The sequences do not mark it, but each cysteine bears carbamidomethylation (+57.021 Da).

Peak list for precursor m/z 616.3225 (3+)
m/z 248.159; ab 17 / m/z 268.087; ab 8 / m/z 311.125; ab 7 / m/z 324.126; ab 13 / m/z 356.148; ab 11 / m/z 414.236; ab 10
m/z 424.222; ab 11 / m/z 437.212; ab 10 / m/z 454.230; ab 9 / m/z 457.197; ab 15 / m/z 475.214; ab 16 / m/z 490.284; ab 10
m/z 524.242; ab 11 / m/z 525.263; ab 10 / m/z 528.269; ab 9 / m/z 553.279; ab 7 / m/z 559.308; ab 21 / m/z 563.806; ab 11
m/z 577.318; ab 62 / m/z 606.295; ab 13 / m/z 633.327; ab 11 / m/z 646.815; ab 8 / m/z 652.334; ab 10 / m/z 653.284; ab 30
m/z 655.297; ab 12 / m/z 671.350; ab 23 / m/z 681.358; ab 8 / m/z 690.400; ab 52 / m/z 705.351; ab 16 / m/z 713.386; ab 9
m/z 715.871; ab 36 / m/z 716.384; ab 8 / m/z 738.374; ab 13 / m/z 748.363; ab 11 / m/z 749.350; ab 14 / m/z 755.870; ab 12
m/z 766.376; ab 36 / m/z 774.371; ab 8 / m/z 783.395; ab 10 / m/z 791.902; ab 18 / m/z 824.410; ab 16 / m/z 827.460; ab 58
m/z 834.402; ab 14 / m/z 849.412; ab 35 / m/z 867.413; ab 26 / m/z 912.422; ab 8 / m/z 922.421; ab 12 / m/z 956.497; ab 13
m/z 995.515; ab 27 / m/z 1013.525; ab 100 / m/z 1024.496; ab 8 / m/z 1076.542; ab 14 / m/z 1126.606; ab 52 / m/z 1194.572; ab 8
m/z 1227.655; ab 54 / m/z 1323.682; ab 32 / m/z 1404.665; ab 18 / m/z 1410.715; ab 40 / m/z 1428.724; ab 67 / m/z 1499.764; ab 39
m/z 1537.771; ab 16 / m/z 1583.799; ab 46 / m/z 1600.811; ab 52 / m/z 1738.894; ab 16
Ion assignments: 248.16 y2 +TK; 490.28 y4 +EL; 577.32 y5 +S; 690.40 y6 +L; 827.46 y7 +H; 414.24 y7++; 956.50 y8 +E; 1013.53 y9 +G; 1126.61 y10 +L; 563.81 y10++; 1227.66 y11 +T; 671.35 y12++ +N; 1428.72 y13 +S; 1499.76 y14 +A; 1600.81 y15 +T; 559.31 y5-H2O; 995.52 y9-H2O; 1323.68 y12-H2O; 1410.72 y13-H2O; 1583.80 y15-NH3; 437.21 internal-LGEH
Peptide call: FVTASNTLGEHLSELTK (prob. 99%)
Mods: none; Formula: C81H131N21O28; Calculated mass: 1845.9472 Da; Share of listed intensity explained: 57%; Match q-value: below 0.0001

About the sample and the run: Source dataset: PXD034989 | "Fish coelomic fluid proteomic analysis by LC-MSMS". Proteolysis: trypsin. Note that the instrument was timsTOF Pro.